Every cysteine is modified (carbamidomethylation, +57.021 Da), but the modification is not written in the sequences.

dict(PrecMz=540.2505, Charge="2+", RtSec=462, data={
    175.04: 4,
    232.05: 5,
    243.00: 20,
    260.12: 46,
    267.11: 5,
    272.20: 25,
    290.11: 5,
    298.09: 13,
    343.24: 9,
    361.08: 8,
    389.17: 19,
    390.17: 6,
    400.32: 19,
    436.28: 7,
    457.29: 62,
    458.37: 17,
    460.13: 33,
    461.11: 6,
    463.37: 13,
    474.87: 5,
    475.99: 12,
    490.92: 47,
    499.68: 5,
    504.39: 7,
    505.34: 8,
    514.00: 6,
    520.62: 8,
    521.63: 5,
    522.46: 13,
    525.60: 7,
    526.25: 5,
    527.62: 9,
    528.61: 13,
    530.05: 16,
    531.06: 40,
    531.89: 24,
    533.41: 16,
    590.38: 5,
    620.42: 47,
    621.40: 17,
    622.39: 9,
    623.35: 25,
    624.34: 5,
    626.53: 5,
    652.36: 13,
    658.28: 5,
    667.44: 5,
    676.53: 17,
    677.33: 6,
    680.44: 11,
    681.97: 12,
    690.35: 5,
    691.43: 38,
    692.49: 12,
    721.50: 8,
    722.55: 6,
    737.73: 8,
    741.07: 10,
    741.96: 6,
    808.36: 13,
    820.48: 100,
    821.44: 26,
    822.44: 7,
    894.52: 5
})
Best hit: VCEAYGGAPR [high, 99%]
Mods: only the fixed ones
Elemental formula: C45H70N14O15S
Matched intensity: 64%
Bond coverage: 9 of 9
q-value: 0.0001
Organism: Trypanosoma brucei
Precursor neutral mass: 1078.486 Da
Fragment annotation: 175.04 [y1] | 232.05 [a2] | 260.12 [b2] | 272.20 [y2] | 343.24 [y3] | 389.17 [b3] | 390.17 [b3 iso1] | 400.32 [y4] | 457.29 [y5] | 458.37 [y5 iso1] | 460.13 [b4] | 461.11 [b4 iso1] | 490.92 [y9^2+] | 531.06 [parent-H2O^2+] | 620.42 [y6] | 621.40 [y6 iso1] | 623.35 [b5] | 624.34 [b5 iso1] | 680.44 [b6] | 691.43 [y7] | 692.49 [y7 iso1] | 808.36 [b8] | 820.48 [y8] | 821.44 [y8 iso1]

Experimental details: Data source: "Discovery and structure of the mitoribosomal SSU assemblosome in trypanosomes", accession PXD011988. Sampled organism(s): Trypanosoma brucei brucei TREU927. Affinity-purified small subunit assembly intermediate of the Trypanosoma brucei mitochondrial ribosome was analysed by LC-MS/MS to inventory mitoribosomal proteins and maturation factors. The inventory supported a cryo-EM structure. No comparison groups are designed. Experimental condition: strain: TREU927; material: affinity-purified mitoribosomal small subunit assembly intermediate. Peptides were produced with trypsin as the protease. Mass spectrometer: LTQ Orbitrap Elite. MS2 resolution: low (0.5 m/z tolerance).